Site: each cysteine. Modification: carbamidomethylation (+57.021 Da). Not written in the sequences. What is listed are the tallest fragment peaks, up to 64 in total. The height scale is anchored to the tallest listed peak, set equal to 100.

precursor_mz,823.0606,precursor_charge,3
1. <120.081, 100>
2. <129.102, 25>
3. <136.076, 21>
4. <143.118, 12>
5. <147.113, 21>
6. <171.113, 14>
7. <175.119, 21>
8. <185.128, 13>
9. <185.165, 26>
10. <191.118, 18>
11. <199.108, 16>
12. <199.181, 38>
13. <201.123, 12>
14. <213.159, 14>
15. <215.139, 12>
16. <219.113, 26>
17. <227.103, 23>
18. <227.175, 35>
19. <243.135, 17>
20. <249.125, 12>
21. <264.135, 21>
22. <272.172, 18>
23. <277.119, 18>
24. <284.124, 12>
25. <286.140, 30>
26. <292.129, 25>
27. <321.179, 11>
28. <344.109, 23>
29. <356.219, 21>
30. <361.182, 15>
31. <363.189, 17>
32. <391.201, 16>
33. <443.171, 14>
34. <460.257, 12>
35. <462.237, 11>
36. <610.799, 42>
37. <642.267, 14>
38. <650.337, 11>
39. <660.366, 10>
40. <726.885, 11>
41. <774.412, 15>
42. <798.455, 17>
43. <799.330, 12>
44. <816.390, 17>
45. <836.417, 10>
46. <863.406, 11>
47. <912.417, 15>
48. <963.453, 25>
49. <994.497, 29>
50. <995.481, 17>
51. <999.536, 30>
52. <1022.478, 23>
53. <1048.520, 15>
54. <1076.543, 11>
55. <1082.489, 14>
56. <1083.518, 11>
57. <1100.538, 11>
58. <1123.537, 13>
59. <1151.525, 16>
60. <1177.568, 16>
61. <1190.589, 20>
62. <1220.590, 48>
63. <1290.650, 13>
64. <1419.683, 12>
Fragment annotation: [(120.081, "imm. F"), (1220.590, "y11+"), (610.799, "y11++"), (286.140, "int. VGE"), (994.497, "y9+"), (175.119, "y1+"), (136.076, "imm. Y"), (361.182, "y3+"), (774.412, "y7+"), (912.417, "b8+"), (1082.489, "b20++"), (1123.537, "y10+"), (460.257, "y4+"), (284.124, "int. PEG"), (799.330, "b7+"), (660.366, "y6+")]
Best candidate: EANAHEFITSFPEGYNTVVGER
Reliability: almost certain
Modified residues: none
Precursor mass error: +6.0 ppm
Share of listed intensity explained: 33%
Backbone bonds with an ion: 11 of 21
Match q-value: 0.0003
Species: Homo sapiens

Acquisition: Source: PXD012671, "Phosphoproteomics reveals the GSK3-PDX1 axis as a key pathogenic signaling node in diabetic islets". Species in the dataset: Homo sapiens and Mus musculus. The sample: material: pancreatic islets. Protease used: trypsin. MS instrument: Q Exactive | fragmentation: HCD.